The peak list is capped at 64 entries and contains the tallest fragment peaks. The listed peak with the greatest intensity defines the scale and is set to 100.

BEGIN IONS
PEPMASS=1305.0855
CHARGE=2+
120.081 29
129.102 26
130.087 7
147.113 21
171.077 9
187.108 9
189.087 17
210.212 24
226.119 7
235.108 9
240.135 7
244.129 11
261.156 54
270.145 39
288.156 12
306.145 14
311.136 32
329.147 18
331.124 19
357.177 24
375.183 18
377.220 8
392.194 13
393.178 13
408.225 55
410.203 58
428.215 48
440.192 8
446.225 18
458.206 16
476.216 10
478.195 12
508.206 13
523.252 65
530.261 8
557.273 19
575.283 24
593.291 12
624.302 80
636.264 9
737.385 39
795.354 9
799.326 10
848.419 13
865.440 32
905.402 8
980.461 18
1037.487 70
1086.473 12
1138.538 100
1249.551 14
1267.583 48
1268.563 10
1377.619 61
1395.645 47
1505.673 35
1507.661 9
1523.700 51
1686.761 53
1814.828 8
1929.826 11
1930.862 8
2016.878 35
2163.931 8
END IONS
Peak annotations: 120.081 is F immonium, 129.102 is y1-H2O, 130.087 is y1-NH3, 147.113 is y1, 171.077 is b2-H2O, 187.108 is internal VS, 189.087 is b2, 235.108 is internal FS, 244.129 is y2-NH3, 261.156 is y2, 270.145 is b3-H2O, 288.156 is b3, 306.145 is internal SAF, 331.124 is internal SDQ, 357.177 is b4-H2O, 375.183 is b4, 393.178 is internal SAFS, 408.225 is y3, 428.215 is b5-H2O, 446.225 is b5, 478.195 is internal FSDQ, 523.252 is y4, 575.283 is b6-H2O, 593.291 is b6, 624.302 is y5, 737.385 is y6, 795.354 is b8, 848.419 is y7-NH3, 865.440 is y7, 905.402 is b9-H2O, 980.461 is y8, 1037.487 is y9, 1086.473 is b10, 1138.538 is y10, 1267.583 is y11, 1377.619 is y12-H2O, 1395.645 is y12, 1505.673 is y13-H2O, 1523.700 is y13, 1686.761 is y14, 1814.828 is y15, 1929.826 is y16, 2016.878 is y17, 2163.931 is y18
Candidate: STVSAFSDQYQQETGDQLTDFNK (very strong)
Modifications: none | Formula: C111H165N29O44 | Calculated mass: 2608.1565 Da | Error: -0.0 ppm | Bond coverage: 21 of 22 | Protein match: NH(3)-dependent NAD(+) synthetase (nadE, P08164) | Position in protein: 110-132 | Protein's organism: Bacillus subtilis | Precursor neutral mass: 2608.156 Da

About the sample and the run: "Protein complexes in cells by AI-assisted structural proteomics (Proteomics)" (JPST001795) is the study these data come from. The sample derives from Bacillus subtilis subsp. subtilis str. 168. Conditions of this sample: strain: 168. Digestion was done with trypsin. Note that the instrument was Q Exactive.